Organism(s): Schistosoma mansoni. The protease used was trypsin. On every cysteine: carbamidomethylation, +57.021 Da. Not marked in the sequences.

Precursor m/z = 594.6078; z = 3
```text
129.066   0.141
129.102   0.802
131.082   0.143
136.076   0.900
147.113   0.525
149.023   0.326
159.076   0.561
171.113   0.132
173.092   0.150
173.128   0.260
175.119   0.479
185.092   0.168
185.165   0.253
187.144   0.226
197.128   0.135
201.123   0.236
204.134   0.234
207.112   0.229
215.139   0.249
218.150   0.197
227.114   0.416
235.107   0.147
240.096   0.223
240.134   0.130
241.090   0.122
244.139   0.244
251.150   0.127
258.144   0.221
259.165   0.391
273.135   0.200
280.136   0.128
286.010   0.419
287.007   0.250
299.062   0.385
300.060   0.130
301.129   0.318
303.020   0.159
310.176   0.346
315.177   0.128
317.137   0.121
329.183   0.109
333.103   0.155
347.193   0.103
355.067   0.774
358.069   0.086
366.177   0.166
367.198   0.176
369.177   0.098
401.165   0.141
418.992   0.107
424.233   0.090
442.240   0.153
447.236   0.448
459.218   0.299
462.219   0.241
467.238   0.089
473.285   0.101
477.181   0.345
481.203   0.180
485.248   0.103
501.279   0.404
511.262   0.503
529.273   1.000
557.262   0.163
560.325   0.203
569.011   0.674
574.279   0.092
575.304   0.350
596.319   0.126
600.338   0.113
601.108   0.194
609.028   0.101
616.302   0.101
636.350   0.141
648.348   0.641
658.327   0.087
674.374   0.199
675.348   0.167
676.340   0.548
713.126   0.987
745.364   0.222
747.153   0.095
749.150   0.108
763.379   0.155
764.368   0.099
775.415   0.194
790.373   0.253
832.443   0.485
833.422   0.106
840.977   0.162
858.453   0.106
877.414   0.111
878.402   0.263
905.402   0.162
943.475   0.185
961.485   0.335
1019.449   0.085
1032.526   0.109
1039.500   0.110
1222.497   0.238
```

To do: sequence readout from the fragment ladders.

With m/z 594.6078 and charge 3+, the precursor has a neutral mass of 1780.802 Da.

y series, C-terminal residue first, counted from water plus a proton (19.018):
y1 147.113: +128.095 = K
y2 310.176: +163.063 = Y
y3 447.236: +137.060 = H
y4 560.325: +113.089 = L/I
y5 675.348: +115.023 = D
y6 790.373: +115.025 = D
y7 905.402: +115.029 = a gap consistent with D
y8 1019.449: +114.047 = N
How far from the last y ion to MH+? 762.36 = a gap of unknown composition

With a proton (1.007) as the starting point, the b ladder from the N-terminus reads:
b2 244.139: +243.132 = possibly D + K, or R + S (order not shown)
b4 442.240: +198.101 = possibly P + T (order not shown)
b5 529.273: +87.033 = S
b6 676.340: +147.067 = F
b7 763.379: +87.039 = S
b8 877.414: +114.035 = N
b(n) 1222.497: +345.083 = a gap of unknown composition

From these steps alone: <243.132><198.101>SFSN<115.029>DDLHYK. Read L as L or I.

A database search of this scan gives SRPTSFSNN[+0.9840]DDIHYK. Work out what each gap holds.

- SR: calculated 243.133, observed 243.132
- PT: calculated 198.100, observed 198.101
- N[+0.9840]: calculated 115.027, observed 115.029
Calculated mass 1780.802 Da; observed 1780.802 Da.

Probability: 95%
Identified fragments:
y1-H2O	129.102
Y immonium	136.076
y1	147.113
b2-NH3	227.114
b2	244.139
y2	310.176
internal DIH	366.177
b4-H2O	424.233
b4	442.240
y3	447.236
internal DDIH	481.203
a5	501.279
b5-H2O	511.262
b5	529.273
y4	560.325
a6	648.348
b6-H2O	658.327
y5	675.348
b6	676.340
b7-H2O	745.364
b7	763.379
y6	790.373
b8	877.414
y7	905.402
y8	1019.449
b11	1222.497